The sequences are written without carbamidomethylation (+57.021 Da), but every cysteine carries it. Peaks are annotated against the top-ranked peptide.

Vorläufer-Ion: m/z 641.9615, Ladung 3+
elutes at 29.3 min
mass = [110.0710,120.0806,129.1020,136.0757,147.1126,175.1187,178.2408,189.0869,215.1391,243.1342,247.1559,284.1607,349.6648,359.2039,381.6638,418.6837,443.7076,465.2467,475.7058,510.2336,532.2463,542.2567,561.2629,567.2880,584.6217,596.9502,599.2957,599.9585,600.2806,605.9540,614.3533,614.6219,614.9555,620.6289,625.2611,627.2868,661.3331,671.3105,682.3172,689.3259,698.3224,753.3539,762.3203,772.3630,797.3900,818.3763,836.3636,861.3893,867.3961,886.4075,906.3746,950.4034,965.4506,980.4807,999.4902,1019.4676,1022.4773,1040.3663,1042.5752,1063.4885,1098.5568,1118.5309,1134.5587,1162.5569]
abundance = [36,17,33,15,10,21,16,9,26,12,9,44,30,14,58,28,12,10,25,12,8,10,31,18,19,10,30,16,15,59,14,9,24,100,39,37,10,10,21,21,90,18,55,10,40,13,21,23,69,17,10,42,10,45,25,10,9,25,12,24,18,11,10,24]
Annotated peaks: no ion series assigned
Peptide call: no confident match
Neutral mass: 1922.863 Da

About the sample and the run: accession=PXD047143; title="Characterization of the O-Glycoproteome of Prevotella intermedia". The sample was sourced from Prevotella intermedia ATCC 25611 = DSM 20706. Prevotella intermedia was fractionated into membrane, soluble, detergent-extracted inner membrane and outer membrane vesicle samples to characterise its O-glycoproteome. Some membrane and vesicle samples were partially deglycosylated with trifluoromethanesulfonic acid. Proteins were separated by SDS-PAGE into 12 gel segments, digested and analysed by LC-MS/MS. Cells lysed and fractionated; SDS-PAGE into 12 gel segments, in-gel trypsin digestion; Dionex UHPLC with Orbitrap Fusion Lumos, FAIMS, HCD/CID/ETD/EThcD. The proteins underwent trypsin digestion. Measured on Orbitrap Fusion Lumos (HCD).